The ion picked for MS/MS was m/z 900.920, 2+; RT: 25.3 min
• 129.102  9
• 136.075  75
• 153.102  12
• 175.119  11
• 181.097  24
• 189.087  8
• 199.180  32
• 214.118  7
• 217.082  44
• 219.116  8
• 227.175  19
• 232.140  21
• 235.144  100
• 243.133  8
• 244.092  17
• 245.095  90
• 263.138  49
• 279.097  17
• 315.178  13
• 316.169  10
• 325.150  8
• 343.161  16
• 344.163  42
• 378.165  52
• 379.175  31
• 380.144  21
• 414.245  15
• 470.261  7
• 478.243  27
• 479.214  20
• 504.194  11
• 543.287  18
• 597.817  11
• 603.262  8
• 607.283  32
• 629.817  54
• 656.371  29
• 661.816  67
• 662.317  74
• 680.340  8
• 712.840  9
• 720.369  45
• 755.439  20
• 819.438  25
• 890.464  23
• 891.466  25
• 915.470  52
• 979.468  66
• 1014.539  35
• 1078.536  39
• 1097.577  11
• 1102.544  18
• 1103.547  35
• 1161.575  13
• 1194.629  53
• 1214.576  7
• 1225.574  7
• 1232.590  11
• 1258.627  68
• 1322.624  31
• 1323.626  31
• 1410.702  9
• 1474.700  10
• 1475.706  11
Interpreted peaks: 175.119: y1+ | 232.140: y2+ | 379.175: y3+ | 478.243: y4+ | 607.283: y5+ | 720.369: y6+ | 819.438: y7+ | 979.468: y8+ | 1078.536: y9+ | 1225.574: y10+ | 1322.624: y11+ | 661.816: y11++ | 263.138: b2+ | 378.165: b3+ | 479.214: b4+ | 315.178: y3-CH4SO+ | 414.245: y4-CH4SO+ | 543.287: y5-CH4SO+ | 656.371: y6-CH4SO+ | 755.439: y7-CH4SO+ | 915.470: y8-CH4SO+ | 1014.539: y9-CH4SO+ | 1161.575: y10-CH4SO+ | 1258.627: y11-CH4SO+ | 629.817: y11-CH4SO++ | 1474.700: y13-CH4SO+ | 235.144: a2+ | 344.163: internal PM(+15.99)V | 380.144: internal YDT | 504.194: internal PM(+15.99)VC(+57.02) | 603.262: internal PM(+15.99)VC(+57.02)V | 136.075: imm(Y) | 662.317: y11++ iso1 | 1323.626: y11+ iso1 | 1475.706: y13-CH4SO+ iso1
Candidate: VYDTPM(+15.99)VC(+57.02)VLEVM(+15.99)GR (confident)
Formula: C76H125N19O25S3
Theoretical neutral mass: 1799.8256 Da
Cleavages seen: 13 of 14
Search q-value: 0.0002
Protein: Pyrophosphate--fructose 6-phosphate 1-phosphotransferase (pfp, L7VQ55)
Neutral mass: 1799.825 Da
Order taken from the database: V1-Y2

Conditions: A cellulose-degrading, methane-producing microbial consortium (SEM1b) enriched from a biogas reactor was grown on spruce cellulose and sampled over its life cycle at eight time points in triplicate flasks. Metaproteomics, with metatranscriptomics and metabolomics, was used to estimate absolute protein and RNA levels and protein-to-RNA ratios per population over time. The sample: organism: SEM1b microbial consortium (Ruminiclostridium thermocellum, Coprothermobacter proteolyticus, Methanothermobacter thermautotrophicus and others); material: cells from culture; medium: spruce cellulose medium; time: 18 h. The proteins were cleaved with trypsin. Acquisition details: instrument Q Exactive, fragmentation HCD.